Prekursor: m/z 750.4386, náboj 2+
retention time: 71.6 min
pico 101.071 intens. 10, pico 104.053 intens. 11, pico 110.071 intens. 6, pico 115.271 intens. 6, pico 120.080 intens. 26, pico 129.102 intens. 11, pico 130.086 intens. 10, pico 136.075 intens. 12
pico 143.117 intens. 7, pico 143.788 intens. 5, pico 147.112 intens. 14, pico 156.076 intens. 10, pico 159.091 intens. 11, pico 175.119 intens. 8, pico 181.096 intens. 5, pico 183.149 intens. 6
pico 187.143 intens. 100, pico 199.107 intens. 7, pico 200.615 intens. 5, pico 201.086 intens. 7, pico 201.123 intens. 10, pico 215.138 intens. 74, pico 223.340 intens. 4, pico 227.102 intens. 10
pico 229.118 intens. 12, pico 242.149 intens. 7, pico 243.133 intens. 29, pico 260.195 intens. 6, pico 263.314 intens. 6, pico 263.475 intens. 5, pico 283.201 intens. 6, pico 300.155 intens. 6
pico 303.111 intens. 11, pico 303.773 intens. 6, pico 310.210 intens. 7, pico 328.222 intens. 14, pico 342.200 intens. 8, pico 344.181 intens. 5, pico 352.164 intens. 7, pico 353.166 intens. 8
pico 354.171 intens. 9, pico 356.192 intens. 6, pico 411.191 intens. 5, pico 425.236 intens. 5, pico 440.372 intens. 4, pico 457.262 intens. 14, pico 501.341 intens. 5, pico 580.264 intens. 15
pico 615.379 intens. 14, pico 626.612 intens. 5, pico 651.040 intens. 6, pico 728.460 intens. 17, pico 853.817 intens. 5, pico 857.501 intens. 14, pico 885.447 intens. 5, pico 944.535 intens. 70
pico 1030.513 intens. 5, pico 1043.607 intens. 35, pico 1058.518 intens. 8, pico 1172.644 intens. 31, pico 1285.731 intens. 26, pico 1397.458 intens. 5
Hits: {"TILEVSELNQLLK": "99%"}
Cleavages seen: 10 of 12 | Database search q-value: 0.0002 | Protein: 39S ribosomal protein L12, mitochondrial-like (LOC116304913, A0A6P8IX02) | Position in protein: 54-66 | Measured neutral mass: 1498.863 Da | Specificity: one end was not made by the enzyme
Assignments: [(187.143, "a2"), (215.138, "b2"), (944.535, "y8"), (1043.607, "y9"), (1172.644, "y10"), (243.133, "int(LE)"), (1285.731, "y11"), (728.460, "y6"), (457.262, "b4"), (615.379, "y5"), (328.222, "b3"), (147.112, "y1"), (857.501, "y7"), (229.118, "int(EV)"), (129.102, "y1-H2O"), (101.071, "imm Q"), (201.123, "int(EV-CO)"), (130.086, "y1-NH3"), (342.200, "int(LEV)"), (310.210, "b3-H2O"), (242.149, "int(QL)"), (260.195, "y2"), (356.192, "int(LNQ)"), (501.341, "y4")]

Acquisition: Material from Actinia fragacea was analysed. Experimental condition: extract: SDT buffer protein extract, trypsin digest. Proteins were proteolysed with trypsin. Instrument | Q Exactive HF.